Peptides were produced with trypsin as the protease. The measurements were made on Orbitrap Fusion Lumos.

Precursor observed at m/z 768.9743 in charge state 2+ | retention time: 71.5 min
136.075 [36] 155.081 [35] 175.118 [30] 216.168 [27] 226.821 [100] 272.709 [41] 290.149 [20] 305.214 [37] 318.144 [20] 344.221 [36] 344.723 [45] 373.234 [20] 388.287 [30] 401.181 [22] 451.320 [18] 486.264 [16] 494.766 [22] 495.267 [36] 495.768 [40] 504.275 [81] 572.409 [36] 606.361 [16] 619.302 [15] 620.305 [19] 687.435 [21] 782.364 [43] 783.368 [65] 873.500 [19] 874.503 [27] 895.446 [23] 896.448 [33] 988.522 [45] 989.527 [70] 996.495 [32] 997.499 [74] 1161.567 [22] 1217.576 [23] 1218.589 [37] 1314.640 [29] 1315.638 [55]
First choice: (tmtpro)-IGMPIVNGK(tmtpro)
Confidence in the match: 90%
Other possibilities: none
PTMs: a TMTpro tag on the N-terminus and a TMTpro tag on K9
Chemical formula: C57[13C]14H123N13[15N]4O17S
Monoisotopic mass: 1535.9355 Da
Error: -0.9 ppm
Share of listed intensity explained: 5%
Bond coverage: 2 of 8
Precursor neutral mass: 1535.934 Da
Stretches of unproven order: I1-M3, P4-G8
Assigned peaks:
cleaved tag	305.21
y1	451.32
b3	606.36